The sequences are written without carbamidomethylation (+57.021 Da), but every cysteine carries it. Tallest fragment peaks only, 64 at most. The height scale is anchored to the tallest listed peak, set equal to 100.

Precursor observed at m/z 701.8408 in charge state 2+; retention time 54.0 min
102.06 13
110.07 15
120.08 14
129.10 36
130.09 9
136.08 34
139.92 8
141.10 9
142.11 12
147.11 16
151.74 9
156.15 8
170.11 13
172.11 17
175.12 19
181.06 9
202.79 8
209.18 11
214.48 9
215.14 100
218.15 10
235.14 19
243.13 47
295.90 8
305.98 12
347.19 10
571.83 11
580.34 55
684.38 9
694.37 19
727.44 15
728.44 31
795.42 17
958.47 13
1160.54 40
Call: LESDYTSFLEAK (almost certain, 99%)
Modified residues: none
Molecular formula: C63H95N13O23
Mass error: +0.5 ppm
Intensity explained: 55%
Bond coverage: 7 of 11
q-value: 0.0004
From protein: Exocyst complex component 3-like protein 4 (EXOC3L4, Q17RC7)
Organism: Homo sapiens
What each peak is:
102.06 imm. E
120.08 imm. F
129.10 y1-H2O
130.09 y1-NH3
136.08 imm. Y
147.11 y1
215.14 a2
218.15 y2
243.13 b2
347.19 y3
694.37 y6
795.42 y7
958.47 y8
1160.54 y10

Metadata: Sample source (organism): Homo sapiens. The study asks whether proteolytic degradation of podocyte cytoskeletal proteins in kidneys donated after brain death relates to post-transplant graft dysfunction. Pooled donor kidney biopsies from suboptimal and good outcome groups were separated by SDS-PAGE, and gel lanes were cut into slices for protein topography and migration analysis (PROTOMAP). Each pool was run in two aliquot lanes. Recorded for this sample: run type: fraction series; material: kidney cortex biopsy, pooled; fraction: gel slice 09. Digestion: trypsin. Acquisition instrument: Q Exactive HF.